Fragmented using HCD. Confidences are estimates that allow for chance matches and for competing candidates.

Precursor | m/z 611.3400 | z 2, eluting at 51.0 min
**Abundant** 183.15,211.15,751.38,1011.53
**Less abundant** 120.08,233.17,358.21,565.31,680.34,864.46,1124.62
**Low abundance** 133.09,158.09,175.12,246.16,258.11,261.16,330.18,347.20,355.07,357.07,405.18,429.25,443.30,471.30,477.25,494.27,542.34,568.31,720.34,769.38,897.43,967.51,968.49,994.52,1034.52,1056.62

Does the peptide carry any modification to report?
No, nothing to report.

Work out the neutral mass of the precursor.
1220.665 Da, the result of (m/z minus 1.00728) times 2.

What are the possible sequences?
PIFIADAFTAR
Est. probability: 0.99
Not ruled out: none

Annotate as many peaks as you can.
1011.53 y9 | 183.15 a2 | 751.38 y7 | 211.15 b2 | 864.46 y8 | 565.31 y5 | 358.21 b3 | 680.34 y6 | 233.17 int IF-CO | 120.08 Imm-F | 1124.62 y10 | 261.16 int IF | 175.12 y1 | 443.30 a4 | 494.27 y4 | 471.30 b4 | 347.20 y3 | 330.18 y3-NH3 | 246.16 y2 | 158.09 y1-NH3 | 542.34 b5 | 258.11 int ADA | 405.18 int ADAF | 477.25 y4-NH3

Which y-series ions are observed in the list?
y1, y2, y3, y4, y5, y6, y7, y8, y9 and y10.

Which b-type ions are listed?
b2, b3, b4 and b5.